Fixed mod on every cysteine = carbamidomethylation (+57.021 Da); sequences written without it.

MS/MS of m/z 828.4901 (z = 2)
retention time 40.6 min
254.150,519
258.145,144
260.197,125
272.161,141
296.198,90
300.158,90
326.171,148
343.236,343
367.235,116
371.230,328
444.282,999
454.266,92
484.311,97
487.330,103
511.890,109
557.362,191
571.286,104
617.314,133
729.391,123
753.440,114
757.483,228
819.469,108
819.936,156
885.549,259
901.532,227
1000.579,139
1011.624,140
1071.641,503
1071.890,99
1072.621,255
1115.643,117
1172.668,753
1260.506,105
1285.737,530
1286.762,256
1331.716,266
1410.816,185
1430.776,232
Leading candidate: LSAVLTWQSLLPSLK
Probability: 99%
Mass error: -0.1 ppm
Share of listed intensity explained: 48%
Cleavages seen: 8 of 14
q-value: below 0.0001
Protein match: Non-ribosomal peptide synthetase/polyketide synthase (MXAN_3779, Q1D5W2)
Protein's organism: Myxococcus xanthus
Assignments: 260.197 y2+ +LK; 444.282 y4+ +PS; 557.362 y5+ +L; 757.483 y7+ +SL; 885.549 y8+ +Q; 1172.668 y10+ +TW; 272.161 b3+ +LSA; 371.230 b4+ +V; 484.311 b5+ +L; 254.150 b3-H2O+; 343.236 a4+; 258.145 int. SAV

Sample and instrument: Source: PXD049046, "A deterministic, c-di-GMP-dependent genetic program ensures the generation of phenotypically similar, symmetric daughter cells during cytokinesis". The sample was taken from Myxococcus xanthus. Experimental condition: material: cells; treatment: biotin 100 µM and cephalexin 35 µg/ml; time: 4 h; medium: 1% CTT liquid medium; extract: streptavidin enrichment of biotinylated proteins, on-bead tryptic digest. Cleaved with trypsin. The instrument in this experiment was Orbitrap Exploris 480; ions were fragmented by HCD.